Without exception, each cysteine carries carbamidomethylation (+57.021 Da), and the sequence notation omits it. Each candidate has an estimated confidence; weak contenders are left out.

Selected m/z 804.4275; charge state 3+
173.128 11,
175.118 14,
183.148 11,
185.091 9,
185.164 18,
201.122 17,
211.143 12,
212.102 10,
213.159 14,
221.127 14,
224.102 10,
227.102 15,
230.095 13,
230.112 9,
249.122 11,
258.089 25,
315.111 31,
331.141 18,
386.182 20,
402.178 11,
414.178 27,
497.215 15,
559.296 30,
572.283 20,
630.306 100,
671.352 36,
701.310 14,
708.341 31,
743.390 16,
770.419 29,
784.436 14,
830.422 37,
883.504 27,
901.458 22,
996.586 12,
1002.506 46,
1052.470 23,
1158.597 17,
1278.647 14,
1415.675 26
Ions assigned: 630.31 y5; 743.39 y6; 830.42 y7; 901.46 y8; 1002.51 y9; 1158.60 y11; 1415.68 y13; 708.34 y13++; 331.14 b3; 572.28 b5; 671.35 b6; 770.42 b7; 883.50 b8; 996.59 b9; 173.13 VT-CO internal; 183.15 IP-CO internal; 185.16 VI-CO internal; 201.12 VT internal; 211.14 IP internal; 213.16 VI internal; 227.10 PE internal; 230.10 PC-CO internal; 258.09 PC internal; 315.11 PCG internal; 402.18 CLQ internal; 414.18 PCGV internal
Peptide: VACLQVVIIPCGVTASLPEQEK
Certainty: 0.99
Not ruled out: none
Formula: C105H179N27O33S2; Calculated monoisotopic mass: 2410.2600 Da; Mass error: +0.3 ppm; Share of listed intensity explained: 76%; Bonds covered: 12 of 21; Residues the ladder does not order: V1-C3, L4-Q5, P10-C11, G12-V13, P18-K22

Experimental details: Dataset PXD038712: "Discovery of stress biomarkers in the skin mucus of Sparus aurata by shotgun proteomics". Organism of origin: Sparus aurata. Conditions of this sample: material: skin mucus; treatment: hypoxia. Protease used: trypsin. These spectra were measured on Q Exactive.